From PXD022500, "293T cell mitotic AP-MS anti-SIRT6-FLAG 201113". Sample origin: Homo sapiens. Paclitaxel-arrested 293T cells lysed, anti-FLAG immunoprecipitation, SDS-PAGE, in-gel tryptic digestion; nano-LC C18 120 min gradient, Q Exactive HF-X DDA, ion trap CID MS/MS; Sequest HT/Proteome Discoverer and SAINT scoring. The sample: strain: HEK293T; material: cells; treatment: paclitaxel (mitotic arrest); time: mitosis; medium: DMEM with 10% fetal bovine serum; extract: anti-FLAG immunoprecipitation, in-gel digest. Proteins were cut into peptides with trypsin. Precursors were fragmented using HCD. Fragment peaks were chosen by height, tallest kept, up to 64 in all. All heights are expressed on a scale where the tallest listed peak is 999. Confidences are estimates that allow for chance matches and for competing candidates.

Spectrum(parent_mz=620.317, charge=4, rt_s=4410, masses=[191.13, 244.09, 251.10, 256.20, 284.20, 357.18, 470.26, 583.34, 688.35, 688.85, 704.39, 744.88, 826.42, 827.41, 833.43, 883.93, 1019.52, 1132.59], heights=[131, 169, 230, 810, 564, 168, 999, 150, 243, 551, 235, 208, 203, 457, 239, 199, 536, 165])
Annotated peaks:
- 704.39: y6
- 833.43: y7
- 1019.52: y8
- 1132.59: y9
- 688.35: y11²⁺
- 744.88: y12²⁺
- 826.42: y13²⁺
- 883.93: y14²⁺
- 284.20: b2
- 470.26: b4
- 583.34: b5
- 827.41: b7
- 256.20: a2
- 244.09: int. NE
- 357.18: int. LNE
Putative peptide: (cam)-ILADLEDYLNELWEDKEGKK
Probability: 70%
Observed mass: 2477.239 Da